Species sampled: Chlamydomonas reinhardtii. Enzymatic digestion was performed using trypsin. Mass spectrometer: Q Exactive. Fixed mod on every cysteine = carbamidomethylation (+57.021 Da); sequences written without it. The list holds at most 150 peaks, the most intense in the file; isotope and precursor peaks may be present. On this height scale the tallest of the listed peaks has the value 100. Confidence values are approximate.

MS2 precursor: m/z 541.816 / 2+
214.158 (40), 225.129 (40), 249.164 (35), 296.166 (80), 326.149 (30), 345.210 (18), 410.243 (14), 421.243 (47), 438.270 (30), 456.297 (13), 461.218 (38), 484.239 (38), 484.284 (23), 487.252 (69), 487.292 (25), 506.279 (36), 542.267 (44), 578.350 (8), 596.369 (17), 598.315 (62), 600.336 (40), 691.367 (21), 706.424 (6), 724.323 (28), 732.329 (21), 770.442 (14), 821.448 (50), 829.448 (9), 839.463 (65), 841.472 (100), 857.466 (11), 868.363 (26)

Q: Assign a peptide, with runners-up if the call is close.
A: QIAGLIGADPK (0.99)

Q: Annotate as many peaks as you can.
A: 214.158 = a2 | 421.243 = y9++ | 487.252 = y5 | 600.336 = y6 | 706.424 = b8-H2O | 770.442 = y8 | 821.448 = b9-H2O | 839.463 = b9 | 841.472 = y9

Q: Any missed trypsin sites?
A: No.

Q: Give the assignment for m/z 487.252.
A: m/z 487.252 is labelled y5, which refers to the last 5 residues (GADPK), charge 1+.

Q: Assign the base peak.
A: Assignment for m/z 841.472: y9, i.e. the last 9 residues (AGLIGADPK), charge 1+.

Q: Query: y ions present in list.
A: y5, y6, y8 and y9.